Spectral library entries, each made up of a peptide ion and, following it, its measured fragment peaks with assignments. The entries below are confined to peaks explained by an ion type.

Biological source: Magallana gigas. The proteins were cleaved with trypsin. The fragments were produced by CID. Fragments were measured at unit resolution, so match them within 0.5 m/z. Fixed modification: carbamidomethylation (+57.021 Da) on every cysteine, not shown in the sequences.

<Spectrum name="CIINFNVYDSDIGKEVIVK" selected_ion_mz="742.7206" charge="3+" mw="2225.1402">
<x>246.2 274.2 387.3 544.5 648.5 727.7 733.1 790.2 863.8 920.8 977.3 1033.6</x>
<h>8.3 4.9 2.1 2.4 1.7 2.8 3.6 11.5 13.2 42.3 100.0 2.2</h>
<label>"y2+" "b2+" "b3+" "y10++" "b5+" "b12++" "y13++" "y14++" "y15++" "y16++" "y17++" "y18++"</label>
</Spectrum>
ID confidence: firm

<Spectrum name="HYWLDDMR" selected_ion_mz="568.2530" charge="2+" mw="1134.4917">
<x>273.2 301.2 306.2 421.3 469.2 487.2 559.5 649.2 650.3 715.3 812.4 830.3 831.3 835.4 836.4 998.4 999.4</x>
<h>14.1 43.2 100.0 11.3 6.6 9.5 82.2 19.9 6.2 11.2 7.4 91.2 36.7 76.0 26.2 22.7 12.0</h>
<label>"a2+" "b2+" "y2+" "y3+" "b3-H2O+" "b3+" "precursor-H2O++" "y5+" "y5+ isotope" "b5+" "b6-H2O+" "b6+" "b6+ isotope" "y6+" "y6+ isotope" "y7+" "y7+ isotope"</label>
</Spectrum>
ID confidence: firm

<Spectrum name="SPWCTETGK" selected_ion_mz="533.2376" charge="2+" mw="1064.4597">
<x>185.1 204.1 305.2 371.3 441.3 489.8 513.2 524.3 695.3 696.3 881.4 882.3</x>
<h>8.0 7.9 16.2 15.5 100.0 98.5 8.1 80.2 52.5 17.7 44.6 19.6</h>
<label>"b2+" "y2+" "y3+" "b3+" "y7++" "y8++" "b4-H2O+" "precursor-H2O++" "y6+" "y6+ isotope" "y7+" "y7+ isotope"</label>
</Spectrum>
ID confidence: firm